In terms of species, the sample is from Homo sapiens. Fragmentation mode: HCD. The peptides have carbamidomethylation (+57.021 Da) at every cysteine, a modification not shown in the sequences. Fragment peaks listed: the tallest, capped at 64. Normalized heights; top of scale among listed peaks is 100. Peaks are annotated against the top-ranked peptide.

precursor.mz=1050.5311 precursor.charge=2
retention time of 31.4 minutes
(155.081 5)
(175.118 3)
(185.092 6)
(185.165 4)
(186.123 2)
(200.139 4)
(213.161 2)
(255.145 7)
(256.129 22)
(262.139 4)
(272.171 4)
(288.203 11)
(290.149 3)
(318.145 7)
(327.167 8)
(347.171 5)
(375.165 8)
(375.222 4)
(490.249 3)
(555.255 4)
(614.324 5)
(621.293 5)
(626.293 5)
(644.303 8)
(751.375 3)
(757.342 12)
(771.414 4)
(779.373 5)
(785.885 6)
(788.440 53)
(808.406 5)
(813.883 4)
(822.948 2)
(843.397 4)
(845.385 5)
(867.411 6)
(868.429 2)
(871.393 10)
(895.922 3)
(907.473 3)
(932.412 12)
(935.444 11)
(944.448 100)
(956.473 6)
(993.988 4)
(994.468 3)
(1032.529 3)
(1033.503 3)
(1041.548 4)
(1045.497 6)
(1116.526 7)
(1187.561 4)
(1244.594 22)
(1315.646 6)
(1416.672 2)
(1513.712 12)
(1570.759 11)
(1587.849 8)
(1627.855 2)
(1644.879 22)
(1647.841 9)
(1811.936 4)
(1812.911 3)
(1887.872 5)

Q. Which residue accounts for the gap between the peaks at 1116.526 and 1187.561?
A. The gap equals 71.035 and corresponds to alanine (A), which has a residue mass of 71.037.

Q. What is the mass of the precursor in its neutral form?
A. Multiplying (m/z − 1.00728) by 2 gives a neutral mass of 2099.048 Da.

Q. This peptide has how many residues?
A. Its length is 21 residues.

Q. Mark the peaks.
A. 944.448 (y19^2), 256.129 (internal-GPT), 1244.594 (y12), 932.412 (y8), 1513.712 (y15), 1570.759 (y16), 935.444 (y19-H2O^2), 327.167 (internal-GPTA), 375.165 (internal-PGYG), 1116.526 (y10), 318.145 (internal-PGY), 785.885 (y16^2), 1315.646 (y13), 1045.497 (y9), 867.411 (y17^2), 155.081 (internal-PG), 1887.872 (y19), 845.385 (y7), 621.293 (y5), 185.165 (a2), 993.988 (y20^2), 262.139 (y2), 375.222 (y3), 1187.561 (y11), 490.249 (y4), 895.922 (y18^2), 213.161 (b2), 1416.672 (y14)

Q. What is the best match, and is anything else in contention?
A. IVPGYGPTAGAAISSHMDIDK, very likely, 90%

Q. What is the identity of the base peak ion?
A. m/z 944.448 is identified as y19^2, representing the last 19 residues (PGYGPTAGAAISSHMDIDK), charge 2+.